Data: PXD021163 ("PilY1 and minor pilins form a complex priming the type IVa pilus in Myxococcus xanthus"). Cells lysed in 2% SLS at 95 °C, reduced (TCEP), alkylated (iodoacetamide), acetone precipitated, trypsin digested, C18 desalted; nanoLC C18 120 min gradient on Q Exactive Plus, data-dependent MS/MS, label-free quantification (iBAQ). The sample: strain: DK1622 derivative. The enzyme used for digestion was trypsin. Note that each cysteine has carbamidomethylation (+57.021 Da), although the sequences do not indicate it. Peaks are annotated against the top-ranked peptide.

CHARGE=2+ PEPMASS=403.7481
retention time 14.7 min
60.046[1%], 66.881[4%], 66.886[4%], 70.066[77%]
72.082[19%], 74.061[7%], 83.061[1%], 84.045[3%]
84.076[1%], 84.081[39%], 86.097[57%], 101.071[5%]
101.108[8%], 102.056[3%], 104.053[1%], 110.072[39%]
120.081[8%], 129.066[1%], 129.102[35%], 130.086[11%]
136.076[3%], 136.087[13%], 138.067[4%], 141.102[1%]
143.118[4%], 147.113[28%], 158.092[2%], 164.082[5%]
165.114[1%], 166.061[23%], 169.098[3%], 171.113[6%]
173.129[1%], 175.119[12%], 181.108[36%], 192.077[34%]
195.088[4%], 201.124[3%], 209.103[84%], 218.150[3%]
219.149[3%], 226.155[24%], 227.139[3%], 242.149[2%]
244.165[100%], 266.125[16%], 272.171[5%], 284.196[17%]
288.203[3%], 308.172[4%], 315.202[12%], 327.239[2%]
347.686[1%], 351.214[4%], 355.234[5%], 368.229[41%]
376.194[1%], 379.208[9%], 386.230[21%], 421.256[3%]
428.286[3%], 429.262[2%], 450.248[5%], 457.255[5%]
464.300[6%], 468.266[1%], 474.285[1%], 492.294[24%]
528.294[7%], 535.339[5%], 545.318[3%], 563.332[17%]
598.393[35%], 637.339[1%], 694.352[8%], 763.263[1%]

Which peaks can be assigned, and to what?
147.113 → y1 +K
244.165 → y2 +P
315.202 → y3 +A
428.286 → y4 +L
598.393 → y6 +GL
368.229 → y7^2+ +H
209.103 → b2 +AH
266.125 → b3 +G
379.208 → b4 +L
492.294 → b5 +L
563.332 → b6 +A
129.102 → y1-H2O
130.086 → y1-NH3
226.155 → y2-H2O
227.139 → y2-NH3
474.285 → b5-H2O
545.318 → b6-H2O
181.108 → a2
351.214 → a4
464.300 → a5
535.339 → a6
141.102 → int AP-CO
143.118 → int GL-CO
169.098 → int AP
171.113 → int GL
195.088 → int HG
284.196 → int GLL
308.172 → int HGL
355.234 → int GLLA
421.256 → int HGLL
70.066 → imm P
84.081 → imm K-NH3
86.097 → imm L/I
101.108 → imm K
110.072 → imm H

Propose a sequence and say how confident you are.
1. AHGLLAPK [0.99]